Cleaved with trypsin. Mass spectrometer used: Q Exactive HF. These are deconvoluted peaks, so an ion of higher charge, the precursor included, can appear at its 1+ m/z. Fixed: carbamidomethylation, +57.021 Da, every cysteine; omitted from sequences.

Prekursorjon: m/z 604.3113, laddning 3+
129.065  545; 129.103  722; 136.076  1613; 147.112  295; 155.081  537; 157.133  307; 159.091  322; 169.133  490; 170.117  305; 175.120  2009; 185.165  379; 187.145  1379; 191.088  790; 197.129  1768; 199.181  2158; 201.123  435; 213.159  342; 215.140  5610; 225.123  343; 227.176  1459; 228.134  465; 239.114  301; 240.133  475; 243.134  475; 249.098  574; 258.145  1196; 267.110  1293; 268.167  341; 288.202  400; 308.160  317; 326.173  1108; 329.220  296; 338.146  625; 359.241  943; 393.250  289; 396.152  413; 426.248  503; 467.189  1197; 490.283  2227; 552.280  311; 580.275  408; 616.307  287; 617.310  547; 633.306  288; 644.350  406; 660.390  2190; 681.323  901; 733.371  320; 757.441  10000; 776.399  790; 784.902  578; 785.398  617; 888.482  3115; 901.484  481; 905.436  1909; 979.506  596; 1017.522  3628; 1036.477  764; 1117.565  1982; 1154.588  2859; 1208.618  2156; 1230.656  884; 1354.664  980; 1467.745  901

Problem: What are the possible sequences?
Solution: EITLAEHEMPGLMAIR
Reliability: 0.99

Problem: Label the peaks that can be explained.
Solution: {"y1": 175.120, "y2": 288.202, "y3": 359.241, "y4": 490.283, "y6": 660.390, "y7": 757.441, "y8": 888.482, "y9": 1017.522, "y10": 1154.588, "y12": 1354.664, "y13": 1467.745, "y14^2": 784.902, "b2": 243.134, "y11-H2O^2": 633.306, "b2-H2O": 225.123, "b3-H2O": 326.173, "b7-H2O": 776.399, "b8-H2O": 905.436, "b9-H2O": 1036.477, "a2": 215.140, "internal-PG": 155.081, "internal-EH-CO": 239.114, "internal-EH-H2O": 249.098, "internal-EH": 267.110, "internal-PGL": 268.167, "internal-AEH": 338.146, "internal-EHE": 396.152, "internal-AEHE": 467.189, "y14^2 M+1": 785.398}

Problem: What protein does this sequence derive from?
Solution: Adenosylhomocysteinase (ahcY, A0ABY3Z5Q4), residues 24 to 39.

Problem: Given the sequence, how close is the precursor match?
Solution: Expected m/z 604.3112; deviation +0.2 ppm.

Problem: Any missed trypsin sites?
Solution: No site was missed.